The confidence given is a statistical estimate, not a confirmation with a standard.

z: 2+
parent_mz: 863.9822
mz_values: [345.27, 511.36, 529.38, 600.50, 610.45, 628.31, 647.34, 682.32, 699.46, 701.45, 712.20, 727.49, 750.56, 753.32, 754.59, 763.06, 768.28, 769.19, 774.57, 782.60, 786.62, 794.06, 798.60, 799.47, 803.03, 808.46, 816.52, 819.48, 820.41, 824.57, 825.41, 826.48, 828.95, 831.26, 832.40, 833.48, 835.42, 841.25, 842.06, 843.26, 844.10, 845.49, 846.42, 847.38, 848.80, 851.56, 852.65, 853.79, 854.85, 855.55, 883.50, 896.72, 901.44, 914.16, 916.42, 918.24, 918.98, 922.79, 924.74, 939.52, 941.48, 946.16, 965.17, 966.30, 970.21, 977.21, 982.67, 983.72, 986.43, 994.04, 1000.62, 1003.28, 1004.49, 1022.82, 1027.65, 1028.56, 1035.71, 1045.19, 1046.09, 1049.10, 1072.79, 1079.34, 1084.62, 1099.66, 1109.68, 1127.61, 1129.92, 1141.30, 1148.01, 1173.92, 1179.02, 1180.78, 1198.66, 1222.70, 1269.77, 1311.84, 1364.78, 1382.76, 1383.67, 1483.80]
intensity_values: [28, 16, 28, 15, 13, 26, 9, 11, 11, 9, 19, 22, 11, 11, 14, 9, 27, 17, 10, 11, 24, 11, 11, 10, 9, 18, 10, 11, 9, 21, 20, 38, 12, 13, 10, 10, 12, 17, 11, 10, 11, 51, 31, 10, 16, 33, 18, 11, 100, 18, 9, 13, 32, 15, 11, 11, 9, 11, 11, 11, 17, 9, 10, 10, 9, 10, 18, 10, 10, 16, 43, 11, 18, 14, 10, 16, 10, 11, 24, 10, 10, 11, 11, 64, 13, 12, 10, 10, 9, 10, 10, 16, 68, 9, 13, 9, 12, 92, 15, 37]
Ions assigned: 345.27 (y3), 699.46 (y7), 786.62 (y8), 901.44 (y9), 1000.62 (y10), 1099.66 (y11), 1311.84 (y13), 628.31 (b7), 727.49 (b8), 826.48 (b9), 941.48 (b10), 1028.56 (b11), 1127.61 (b12), 1269.77 (b14), 1382.76 (b15), 1483.80 (b16), 883.50 (y9-H2O), 808.46 (b9-H2O), 1364.78 (b15-H2O), 511.36 (y5-H2O or b6-H2O), 529.38 (y5 or b6), 1198.66 (y12 or b13), 854.85 (precursor-H2O++), 1383.67 (b15 13C)
Candidate sequences:
- SGGVDIVVVDSVAALTPK	99%
Elemental formula: C76H131N19O26 | Calculated mass: 1725.9513 Da | Explained intensity: 43% | Backbone bonds with an ion: 10 of 17

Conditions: Organisms in this study: Bathymodiolus thermophilus and Bathymodiolus azoricus. Experimental condition: material: gill tissue. The peptides result from digestion with trypsin. Fragments were measured at unit resolution, so match them within 0.5 m/z.